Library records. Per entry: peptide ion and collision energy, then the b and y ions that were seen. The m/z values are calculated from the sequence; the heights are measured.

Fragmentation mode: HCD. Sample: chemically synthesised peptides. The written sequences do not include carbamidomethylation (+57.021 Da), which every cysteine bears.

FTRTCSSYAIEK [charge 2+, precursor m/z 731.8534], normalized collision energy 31
147.113 59 y1
276.155 59 y2
389.239 24 y3
405.224 5 b3
460.277 13 y4
502.219 14 b8^2
537.737 20 b9^2
658.319 5 y11^2
658.801 6 b11^2
753.335 6 b6
840.367 15 b7
957.435 5 y8
1003.430 30 b8
1058.482 9 y9
1074.467 100 b9
1187.551 63 b10
1316.594 44 b11

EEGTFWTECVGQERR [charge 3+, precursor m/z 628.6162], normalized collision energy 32
166.114 1 y2^2
175.119 7 y1
259.092 4 b2
316.114 1 b3
323.175 1 y5^2
331.220 6 y2
372.709 1 y6^2
452.725 10 y7^2
517.246 10 y8^2
567.770 56 y9^2
588.321 1 y4
645.343 1 y5
660.809 100 y10^2
734.344 50 y11^2
784.867 7 y12^2
813.378 43 y13^2
851.357 1 b7
877.899 4 y14^2
904.442 1 y7
1033.484 1 y8
1134.532 1 y9

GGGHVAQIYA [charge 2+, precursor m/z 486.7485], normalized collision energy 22
253.118 52 y2
304.151 4 b7^2
360.693 19 b8^2
366.202 3 y3
408.199 2 b5
442.225 17 b9^2
479.236 2 b6
607.295 22 b7
720.379 100 b8
883.442 5 b9

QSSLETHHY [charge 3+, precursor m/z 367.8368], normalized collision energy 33
182.081 17 y1
216.098 3 b2
228.603 5 y3^2
279.127 8 y4^2
303.130 3 b3
319.140 100 y2
343.648 3 y5^2
400.190 8 y6^2
443.706 5 y7^2
456.199 23 y3
557.247 26 y4
686.289 31 y5
799.373 5 y6
886.405 1 y7

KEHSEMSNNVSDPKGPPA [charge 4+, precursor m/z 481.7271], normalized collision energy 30
187.108 26 y2
283.668 14 y6^2
284.160 11 y3
341.182 8 y4
415.179 6 b7^2
415.184 6 b11^3
472.201 21 b8^2
482.236 100 b4
529.222 81 b9^2
547.583 12 b15^3
566.330 51 y6
578.756 9 b10^2
679.786 18 b12^2
681.357 7 y7
768.389 26 y8

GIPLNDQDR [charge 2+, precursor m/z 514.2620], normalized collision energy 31
171.113 4 b2
175.119 8 y1
268.166 1 b3
290.146 1 y2
324.141 1 y5^2
380.683 1 y6^2
418.204 8 y3
429.209 100 y7^2
533.231 6 y4
647.274 49 y5
760.358 23 y6
857.411 30 y7

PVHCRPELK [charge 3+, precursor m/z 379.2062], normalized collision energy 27
147.113 18 y1
197.128 13 b2
260.197 12 y2
401.716 13 y6^2
438.711 23 b7^2
470.245 100 y7^2
495.253 6 b8^2
519.779 54 y8^2
802.424 17 y6

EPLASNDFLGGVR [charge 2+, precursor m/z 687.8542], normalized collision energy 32
175.119 10 y1
227.103 5 b2
274.187 1 y2
331.209 7 y3
340.187 3 b3
388.230 34 y4
411.224 4 b4
501.314 17 y5
623.333 6 y12^2
648.383 31 y6
763.410 24 y7
877.453 44 y8
964.485 100 y9
1035.522 59 y10
1148.606 20 y11

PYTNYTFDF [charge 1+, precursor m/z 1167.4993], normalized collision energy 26
261.123 18 b2
281.113 4 y2
362.171 32 b3
428.182 3 y3
476.214 58 b4
529.229 9 y4
639.277 92 b5
692.293 9 y5
740.325 50 b6
806.336 10 y6
887.393 39 b7
907.383 12 y7
1002.420 100 b8
1070.447 5 y8

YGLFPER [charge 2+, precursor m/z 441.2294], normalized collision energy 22
175.119 5 y1
221.092 43 b2
274.645 3 y4^2
304.162 1 y2
331.187 8 y5^2
334.176 42 b3
401.214 100 y3
481.245 8 b4
548.283 95 y4
661.367 43 y5
707.340 1 b6
718.388 73 y6

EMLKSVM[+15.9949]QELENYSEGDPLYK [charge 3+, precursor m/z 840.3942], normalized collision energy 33
147.113 19 y1
261.090 19 b2
310.176 31 y2
520.313 100 y4
692.361 22 y6
821.404 19 y7
835.405 10 b7
908.436 46 y8
963.464 7 b8
1071.499 15 y9
1092.506 10 b9
1185.542 10 y10
1314.585 8 y11